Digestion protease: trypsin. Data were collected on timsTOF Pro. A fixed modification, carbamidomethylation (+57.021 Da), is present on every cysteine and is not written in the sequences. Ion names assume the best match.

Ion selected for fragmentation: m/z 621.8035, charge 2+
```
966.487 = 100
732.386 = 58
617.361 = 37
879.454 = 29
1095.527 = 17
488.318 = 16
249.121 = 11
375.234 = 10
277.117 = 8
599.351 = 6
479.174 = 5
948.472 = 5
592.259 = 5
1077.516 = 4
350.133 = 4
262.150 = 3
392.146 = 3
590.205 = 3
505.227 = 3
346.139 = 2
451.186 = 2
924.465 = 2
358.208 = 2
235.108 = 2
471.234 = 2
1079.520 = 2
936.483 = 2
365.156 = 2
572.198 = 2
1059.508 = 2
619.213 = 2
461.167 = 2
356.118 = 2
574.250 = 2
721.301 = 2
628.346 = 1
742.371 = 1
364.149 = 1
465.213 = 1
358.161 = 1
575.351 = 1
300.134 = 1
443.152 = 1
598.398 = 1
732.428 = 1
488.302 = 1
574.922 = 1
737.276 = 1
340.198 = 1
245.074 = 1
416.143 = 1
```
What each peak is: SF internal at 235.11; DE internal at 245.07; a2 at 249.12; y2 at 262.15; b2 at 277.12; b3-H2O at 346.14; SFD internal at 350.13; DEI internal at 358.16; y3-NH3 at 358.21; b3 at 364.15; y3 at 375.23; FDE internal at 392.15; ESFD internal at 479.17; y4 at 488.32; FDEI internal at 505.23; y5-H2O at 599.35; y5 at 617.36; y6 at 732.39; b6-H2O at 737.28; y7 at 879.45; y8-H2O at 948.47; y8 at 966.49; y9-H2O at 1077.52; y9 at 1095.53
Likeliest peptide: FESFDEIISR
How sure: high, 99%
Precursor error: -0.3 ppm
Cleavages seen: 8 of 9
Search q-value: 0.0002
Measured neutral mass: 1241.592 Da